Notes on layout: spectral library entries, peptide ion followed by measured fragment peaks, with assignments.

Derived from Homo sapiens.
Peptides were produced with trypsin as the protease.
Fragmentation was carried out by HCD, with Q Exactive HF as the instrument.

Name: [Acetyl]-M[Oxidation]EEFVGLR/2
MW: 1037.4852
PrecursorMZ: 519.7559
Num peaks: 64
72.0817 44 Imm-V
74.0611 21
84.0454 9 Imm-E-18
84.0819 19
86.0973 100 Imm-L/I
98.0612 5
101.0722 8
102.0563 9 Imm-E
110.0725 11
120.0816 30 Imm-F
127.0872 12
129.1026 29
130.0857 9
133.0621 6
134.0820 5
136.0765 60
143.1186 11
144.0824 11
147.1132 21
149.0456 8
157.1352 4
167.0566 6
173.1282 7
175.1202 30 y1
190.0544 7 b1
191.0861 10
197.1302 13
199.1821 6
201.1251 12
207.1140 6
215.1413 24
227.1768 5
229.1218 7
230.1524 6
231.1138 6
242.1892 10
243.1372 9
260.1969 8
281.0517 8
288.2043 8 y2
299.0635 29
344.9789 6
353.7021 5
388.1874 7
415.0429 5
435.2740 13
486.2807 5
486.7791 5
487.2814 13
563.3322 18
589.3394 5
590.3527 5
591.3641 5 y5
592.3480 5
634.3697 30
694.4531 7
695.4800 8
706.3832 4
763.4340 5
770.4547 9
780.4286 6
797.4316 23
819.4667 6
849.4496 6 y7
Match probability: 90%

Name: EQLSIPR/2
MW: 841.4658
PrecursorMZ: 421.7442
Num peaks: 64
70.0660 29 Imm-P
72.0730 4
72.0817 82
74.0609 7
84.0447 6 Imm-E-18
84.0816 13
86.0973 89 Imm-L/I
91.0547 3
101.0718 4 Imm-Q
102.0544 4 a1
104.0701 5
105.5560 7
110.0725 6
112.0878 4 Imm-R-17
120.0815 21
129.1025 10
130.0863 12
136.0762 7
143.1187 34
147.1131 6
155.1175 4
156.0770 3
157.1075 3 y1-18
157.1341 17
158.1402 3
169.0617 8
171.1142 27
173.0960 4
173.1287 22 int LS-28
175.1195 18 y1
183.1154 4 int LS-18
185.1295 7
185.1636 3
187.0725 31
199.1831 4
201.1241 12 int LS
210.3988 3
226.1567 4
230.1140 16 a2
254.1510 9
255.1461 20 y2-17
258.1089 31 b2
272.1716 21 y2
301.5142 3
325.2248 3
327.7047 4
363.2220 12
385.2591 14 y3
404.2357 7
472.2900 100 y4
474.2939 4
527.6782 3
565.2854 4
571.3634 16
585.3785 26 y5
587.3454 4
615.3608 3
656.4098 5
657.3884 3
672.4078 31
673.4208 11
682.3890 3
743.4370 11
744.4530 3
Match probability: 95%

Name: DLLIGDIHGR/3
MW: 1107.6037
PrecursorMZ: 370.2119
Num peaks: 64
84.0451 2
84.0816 5
86.0973 100 Imm-L/I
88.0400 2 a1
91.0579 5
102.0554 1
110.0720 5 Imm-H
120.0814 15
120.0996 1
129.1027 8
130.0659 1
130.0865 2
136.0755 3
141.1031 3
143.1184 6 int IG-28
147.1135 2
156.1035 3
157.1344 2
159.0925 2
161.1288 2
171.1128 3 int IG
173.1292 3
175.1193 8 y1
183.1140 5
184.0981 2
185.1017 5 y3^2+
199.1814 26 int LL-28
201.0797 1
201.1243 64 a2
209.5024 2
227.1764 5 int LL
229.1189 12 b2
232.1407 6 y2
241.6462 6 y4^2+
267.0048 1
268.9792 2
285.0109 18
286.1420 4 int IGD
293.0193 4
296.1976 2
299.1590 3 y5^2+
308.1983 3
313.7028 2
314.2090 1 a3
327.6707 12 y6^2+
342.2029 2 b3
348.1429 2
352.1825 2
355.0714 24
384.2134 9 y7^2+
423.2043 1
444.2863 2
455.2725 2
482.2852 13 y4
557.3785 3
570.3278 3
597.3222 4
628.4162 2
636.3176 1 y6-18
637.3075 2 y6-17
654.0826 2
654.3353 40 y6
767.4188 4 y7
768.4315 2
Match probability: 99%

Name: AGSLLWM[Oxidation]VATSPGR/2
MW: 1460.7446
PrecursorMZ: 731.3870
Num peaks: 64
101.0718 32 a2
102.0561 36
110.0722 50
120.0817 100
129.1032 54
130.0872 26
136.0765 62
143.1191 33
147.1144 49
159.0927 63 Imm-W
171.1141 25
173.1291 18
175.1196 71 y1
183.1507 16
185.1660 16
197.1295 20
199.1832 18
200.1427 20
201.1256 33
214.1218 17
215.1411 20
216.0995 37 b3
217.0832 18
226.1206 19
228.1375 21
255.1498 17
272.1776 37
283.1765 19
300.1636 18
301.1834 17
311.1755 28 b4-18
314.6596 17
329.1938 51 y3
414.2759 18
416.2344 24 y4
425.2016 25
426.2132 16
473.2579 21
517.2781 29 y5
572.3090 20
573.2979 18
588.3142 54 y6
628.3225 40
687.3725 59 y7
713.3811 16
714.3784 24
715.3470 25
722.3710 20 precursor-18^2+
759.4156 17
766.3978 20
770.4236 35 y8-64
775.4093 21
834.4475 53
835.4301 22
862.4333 31
863.4637 22
947.4957 23
956.4990 73 y9-64
1020.4933 67 y9
1021.5123 34
1069.5850 20 y10-64
1081.5627 21
1133.5742 24 b11
1145.5834 29
Match probability: 99%